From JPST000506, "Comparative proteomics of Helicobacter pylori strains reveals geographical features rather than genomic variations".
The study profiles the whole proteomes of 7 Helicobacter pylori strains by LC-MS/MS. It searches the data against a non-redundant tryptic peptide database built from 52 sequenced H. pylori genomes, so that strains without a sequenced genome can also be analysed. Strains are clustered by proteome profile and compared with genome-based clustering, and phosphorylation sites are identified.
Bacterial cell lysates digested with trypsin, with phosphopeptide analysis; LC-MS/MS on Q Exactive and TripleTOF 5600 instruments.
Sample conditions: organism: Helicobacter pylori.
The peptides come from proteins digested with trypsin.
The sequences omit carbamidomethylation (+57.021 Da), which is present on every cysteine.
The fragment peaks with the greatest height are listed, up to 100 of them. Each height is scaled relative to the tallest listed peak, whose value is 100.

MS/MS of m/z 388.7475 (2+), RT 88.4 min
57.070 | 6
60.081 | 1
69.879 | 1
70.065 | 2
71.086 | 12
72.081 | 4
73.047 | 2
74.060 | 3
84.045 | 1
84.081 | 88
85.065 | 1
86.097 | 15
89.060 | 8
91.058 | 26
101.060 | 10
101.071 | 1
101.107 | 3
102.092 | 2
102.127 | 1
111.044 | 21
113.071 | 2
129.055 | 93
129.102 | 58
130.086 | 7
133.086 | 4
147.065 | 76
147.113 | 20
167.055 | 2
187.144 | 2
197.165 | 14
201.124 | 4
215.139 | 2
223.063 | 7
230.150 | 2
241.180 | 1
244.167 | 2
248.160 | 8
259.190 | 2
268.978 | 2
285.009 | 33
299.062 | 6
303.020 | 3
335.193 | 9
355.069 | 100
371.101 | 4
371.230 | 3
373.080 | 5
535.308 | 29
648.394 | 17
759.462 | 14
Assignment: KISLSTK, fairly confident, 90%
Theoretical neutral mass: 775.4804 Da; Mass error: +0.1 ppm; Bond coverage: 5 of 6; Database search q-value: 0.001; Residues the ladder does not order: S3-L4
Annotation: imm. K-NH3 (84.08), y1-H2O (129.10), y5 (535.31), y1 (147.11), y6 (648.39), imm. L/I (86.10), y3 (335.19), y2 (248.16), y1-NH3 (130.09), imm. T (74.06), a1 (101.11), y2-H2O (230.15)